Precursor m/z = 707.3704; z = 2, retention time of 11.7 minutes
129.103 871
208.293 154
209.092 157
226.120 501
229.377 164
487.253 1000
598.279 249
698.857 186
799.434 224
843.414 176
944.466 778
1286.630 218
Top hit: KNNLTLDQPQDK - 0.90
PTMs: none | Molecular formula: C59H100N18O22 | Error: +0.2 ppm | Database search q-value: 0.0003 | From protein: TRAF family member-associated NF-kappa-B activator (TANK, Q92844) | Neutral mass: 1412.726 Da
Identified fragments: 487.25 is y4 | 843.41 is y7 | 944.47 is y8 | 799.43 is b7 | 129.10 is y1-H2O | 598.28 is y5-NH3 | 226.12 is b2-NH3 | 698.86 is parent-NH3 2+

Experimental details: The sample derives from Homo sapiens. Conditions of this sample: material: cell-derived xenograft tumor; extract: HA-agarose immunoprecipitate, tryptic digest. Digestion was done with trypsin. The instrument was Q Exactive HF, and the fragmentation method was HCD.